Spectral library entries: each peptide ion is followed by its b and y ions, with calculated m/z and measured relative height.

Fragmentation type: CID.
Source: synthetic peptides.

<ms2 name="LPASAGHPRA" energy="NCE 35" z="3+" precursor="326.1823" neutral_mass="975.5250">
<data>
  <p Mz="766.395" int="1" ion="y8"/>
  <p Mz="695.358" int="1" ion="y7"/>
  <p Mz="634.331" int="1" ion="b7"/>
  <p Mz="608.326" int="1" ion="y6"/>
  <p Mz="537.289" int="1" ion="y5"/>
  <p Mz="497.272" int="1" ion="b6"/>
  <p Mz="480.268" int="1" ion="y4"/>
  <p Mz="440.250" int="1" ion="b5"/>
  <p Mz="432.228" int="100" ion="y9²⁺"/>
  <p Mz="383.701" int="45" ion="y8²⁺"/>
  <p Mz="369.213" int="1" ion="b4"/>
  <p Mz="366.195" int="1" ion="b8²⁺"/>
  <p Mz="348.183" int="5" ion="y7²⁺"/>
  <p Mz="343.209" int="8" ion="y3"/>
  <p Mz="317.669" int="5" ion="b7²⁺"/>
  <p Mz="304.667" int="2" ion="y6²⁺"/>
  <p Mz="282.181" int="1" ion="b3"/>
  <p Mz="269.148" int="1" ion="y5²⁺"/>
  <p Mz="246.156" int="1" ion="y2"/>
  <p Mz="240.638" int="1" ion="y4²⁺"/>
  <p Mz="211.144" int="4" ion="b2"/>
  <p Mz="172.108" int="1" ion="y3²⁺"/>
</data>
</ms2>

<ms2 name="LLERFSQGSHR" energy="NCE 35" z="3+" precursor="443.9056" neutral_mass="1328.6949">
<data>
  <p Mz="1018.532" int="1" ion="b9"/>
  <p Mz="931.500" int="1" ion="b8"/>
  <p Mz="874.478" int="1" ion="b7"/>
  <p Mz="818.390" int="1" ion="y7"/>
  <p Mz="746.420" int="2" ion="b6"/>
  <p Mz="671.322" int="1" ion="y6"/>
  <p Mz="659.388" int="1" ion="b5"/>
  <p Mz="608.813" int="30" ion="y10²⁺"/>
  <p Mz="584.290" int="2" ion="y5"/>
  <p Mz="578.299" int="1" ion="b10²⁺"/>
  <p Mz="552.271" int="100" ion="y9²⁺"/>
  <p Mz="512.319" int="1" ion="b4"/>
  <p Mz="509.769" int="1" ion="b9²⁺"/>
  <p Mz="487.749" int="6" ion="y8²⁺"/>
  <p Mz="466.253" int="1" ion="b8²⁺"/>
  <p Mz="456.231" int="14" ion="y4"/>
  <p Mz="437.743" int="6" ion="b7²⁺"/>
  <p Mz="409.699" int="1" ion="y7²⁺"/>
  <p Mz="399.210" int="2" ion="y3"/>
  <p Mz="373.713" int="2" ion="b6²⁺"/>
  <p Mz="356.218" int="1" ion="b3"/>
  <p Mz="336.165" int="1" ion="y6²⁺"/>
  <p Mz="330.197" int="1" ion="b5²⁺"/>
  <p Mz="312.178" int="1" ion="y2"/>
  <p Mz="292.649" int="1" ion="y5²⁺"/>
  <p Mz="256.663" int="1" ion="b4²⁺"/>
  <p Mz="228.619" int="2" ion="y4²⁺"/>
  <p Mz="227.175" int="8" ion="b2"/>
  <p Mz="200.109" int="2" ion="y3²⁺"/>
  <p Mz="175.119" int="1" ion="y1"/>
  <p Mz="156.593" int="1" ion="y2²⁺"/>
</data>
</ms2>

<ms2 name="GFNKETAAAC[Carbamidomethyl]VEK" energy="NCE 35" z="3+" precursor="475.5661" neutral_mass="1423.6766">
<data>
  <p Mz="978.456" int="1" ion="y9"/>
  <p Mz="890.437" int="2" ion="b9"/>
  <p Mz="849.413" int="1" ion="y8"/>
  <p Mz="819.400" int="9" ion="b8"/>
  <p Mz="748.366" int="41" ion="y7"/>
  <p Mz="748.362" int="41" ion="b7"/>
  <p Mz="677.329" int="100" ion="y6"/>
  <p Mz="677.325" int="100" ion="b6"/>
  <p Mz="639.793" int="25" ion="b12²⁺"/>
  <p Mz="610.801" int="71" ion="y11²⁺"/>
  <p Mz="606.292" int="93" ion="y5"/>
  <p Mz="576.278" int="6" ion="b5"/>
  <p Mz="575.271" int="8" ion="b11²⁺"/>
  <p Mz="553.779" int="5" ion="y10²⁺"/>
  <p Mz="535.254" int="37" ion="y4"/>
  <p Mz="525.737" int="3" ion="b10²⁺"/>
  <p Mz="489.732" int="1" ion="y9²⁺"/>
  <p Mz="447.235" int="10" ion="b4"/>
  <p Mz="445.722" int="30" ion="b9²⁺"/>
  <p Mz="425.210" int="7" ion="y8²⁺"/>
  <p Mz="410.203" int="49" ion="b8²⁺"/>
  <p Mz="375.224" int="85" ion="y3"/>
  <p Mz="374.687" int="85" ion="y7²⁺"/>
  <p Mz="374.685" int="85" ion="b7²⁺"/>
  <p Mz="339.168" int="76" ion="y6²⁺"/>
  <p Mz="339.166" int="76" ion="b6²⁺"/>
  <p Mz="319.140" int="3" ion="b3"/>
  <p Mz="303.649" int="18" ion="y5²⁺"/>
  <p Mz="276.155" int="7" ion="y2"/>
  <p Mz="268.131" int="4" ion="y4²⁺"/>
  <p Mz="224.121" int="1" ion="b4²⁺"/>
  <p Mz="205.097" int="8" ion="b2"/>
  <p Mz="188.116" int="1" ion="y3²⁺"/>
  <p Mz="147.113" int="4" ion="y1"/>
</data>
</ms2>

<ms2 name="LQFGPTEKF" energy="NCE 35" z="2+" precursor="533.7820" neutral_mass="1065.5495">
<data>
  <p Mz="953.473" int="1" ion="y8"/>
  <p Mz="901.478" int="4" ion="b8"/>
  <p Mz="825.414" int="100" ion="y7"/>
  <p Mz="773.383" int="8" ion="b7"/>
  <p Mz="678.346" int="30" ion="y6"/>
  <p Mz="644.340" int="2" ion="b6"/>
  <p Mz="621.324" int="9" ion="y5"/>
  <p Mz="543.293" int="1" ion="b5"/>
  <p Mz="524.271" int="10" ion="y4"/>
  <p Mz="477.240" int="5" ion="y8²⁺"/>
  <p Mz="451.243" int="5" ion="b8²⁺"/>
  <p Mz="446.240" int="4" ion="b4"/>
  <p Mz="423.224" int="2" ion="y3"/>
  <p Mz="413.211" int="2" ion="y7²⁺"/>
  <p Mz="389.218" int="16" ion="b3"/>
  <p Mz="311.166" int="1" ion="y5²⁺"/>
  <p Mz="294.181" int="6" ion="y2"/>
  <p Mz="242.150" int="40" ion="b2"/>
  <p Mz="166.086" int="3" ion="y1"/>
</data>
</ms2>

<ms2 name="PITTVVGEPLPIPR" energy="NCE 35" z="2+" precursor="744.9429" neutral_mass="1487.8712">
<data>
  <p Mz="1391.826" int="1" ion="y13"/>
  <p Mz="1314.767" int="1" ion="b13"/>
  <p Mz="1278.742" int="19" ion="y12"/>
  <p Mz="1217.714" int="39" ion="b12"/>
  <p Mz="1177.694" int="11" ion="y11"/>
  <p Mz="1104.630" int="1" ion="b11"/>
  <p Mz="1076.646" int="11" ion="y10"/>
  <p Mz="1007.577" int="17" ion="b10"/>
  <p Mz="977.578" int="100" ion="y9"/>
  <p Mz="894.493" int="2" ion="b9"/>
  <p Mz="878.509" int="89" ion="y8"/>
  <p Mz="821.488" int="23" ion="y7"/>
  <p Mz="797.440" int="35" ion="b8"/>
  <p Mz="696.417" int="1" ion="y13²⁺"/>
  <p Mz="692.445" int="71" ion="y6"/>
  <p Mz="668.398" int="7" ion="b7"/>
  <p Mz="639.874" int="3" ion="y12²⁺"/>
  <p Mz="611.376" int="37" ion="b6"/>
  <p Mz="595.393" int="2" ion="y5"/>
  <p Mz="589.351" int="1" ion="y11²⁺"/>
  <p Mz="538.827" int="1" ion="y10²⁺"/>
  <p Mz="512.308" int="25" ion="b5"/>
  <p Mz="489.293" int="1" ion="y9²⁺"/>
  <p Mz="482.309" int="24" ion="y4"/>
  <p Mz="439.758" int="1" ion="y8²⁺"/>
  <p Mz="413.239" int="6" ion="b4"/>
  <p Mz="411.248" int="1" ion="y7²⁺"/>
  <p Mz="385.256" int="1" ion="y3"/>
  <p Mz="312.192" int="8" ion="b3"/>
  <p Mz="272.172" int="17" ion="y2"/>
  <p Mz="211.144" int="1" ion="b2"/>
</data>
</ms2>